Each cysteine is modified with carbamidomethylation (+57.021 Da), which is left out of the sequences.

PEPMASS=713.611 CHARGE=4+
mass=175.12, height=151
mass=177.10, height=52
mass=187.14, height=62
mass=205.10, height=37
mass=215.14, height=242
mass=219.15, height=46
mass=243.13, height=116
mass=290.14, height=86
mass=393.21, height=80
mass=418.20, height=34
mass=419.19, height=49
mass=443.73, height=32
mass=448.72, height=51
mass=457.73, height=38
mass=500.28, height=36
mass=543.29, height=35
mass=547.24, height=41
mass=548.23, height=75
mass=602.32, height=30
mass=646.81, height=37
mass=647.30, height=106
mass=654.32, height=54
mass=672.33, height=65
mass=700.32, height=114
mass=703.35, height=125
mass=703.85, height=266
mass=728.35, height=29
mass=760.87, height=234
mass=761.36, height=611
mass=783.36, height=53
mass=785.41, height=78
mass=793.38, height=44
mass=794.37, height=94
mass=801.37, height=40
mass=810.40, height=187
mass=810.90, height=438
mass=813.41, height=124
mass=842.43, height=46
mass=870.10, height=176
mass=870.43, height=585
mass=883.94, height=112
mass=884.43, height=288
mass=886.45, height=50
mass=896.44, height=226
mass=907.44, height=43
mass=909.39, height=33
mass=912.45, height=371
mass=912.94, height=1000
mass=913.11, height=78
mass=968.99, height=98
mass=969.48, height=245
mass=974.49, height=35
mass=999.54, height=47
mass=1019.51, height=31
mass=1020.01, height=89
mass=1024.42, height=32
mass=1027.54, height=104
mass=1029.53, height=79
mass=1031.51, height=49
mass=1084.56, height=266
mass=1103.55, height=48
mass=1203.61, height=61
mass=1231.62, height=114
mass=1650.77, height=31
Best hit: LEGERDITLGFVDLLRDDFVEQ(+0.98)DR
ID confidence: fairly confident
Runners-up: -
Theoretical neutral mass: 2850.4036 Da
Matched intensity: 71%
Peak identities: 912.94 = y15^2 | 761.36 = y12^2 | 870.43 = y22^3 | 810.90 = y13^2 | 884.43 = y14^2 | 1084.56 = b10 | 703.85 = y11^2 | 969.48 = y16^2 | 215.14 = a2 | 896.44 = b8-18 | 175.12 = y1 | 813.41 = b7 | 243.13 = b2 | 700.32 = b6 | 1231.62 = b11 | 647.30 = y5 | 1027.54 = b9 | 794.37 = y6 | 1020.01 = y17^2 | 290.14 = y2 | 1029.53 = b18^2 | 785.41 = a7 | 548.23 = y4 | 672.33 = a6 | 177.10 = int. GF-28 | 448.72 = b8-18^2 | 419.19 = y3 | 999.54 = a9 | 457.73 = b8^2 | 205.10 = int. GF | 909.39 = y7 | 1024.42 = y8

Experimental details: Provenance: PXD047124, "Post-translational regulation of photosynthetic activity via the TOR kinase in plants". The origin of the sample is Nicotiana benthamiana. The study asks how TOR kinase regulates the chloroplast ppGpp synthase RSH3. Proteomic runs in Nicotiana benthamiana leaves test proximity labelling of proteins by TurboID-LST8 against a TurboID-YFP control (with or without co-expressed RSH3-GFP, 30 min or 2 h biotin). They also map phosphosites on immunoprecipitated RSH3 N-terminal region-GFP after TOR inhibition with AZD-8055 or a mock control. Sample conditions: material: leaf; treatment: vehicle (DMSO). Proteins were cut into peptides with trypsin. Instrument: Q Exactive (fragmentation by HCD).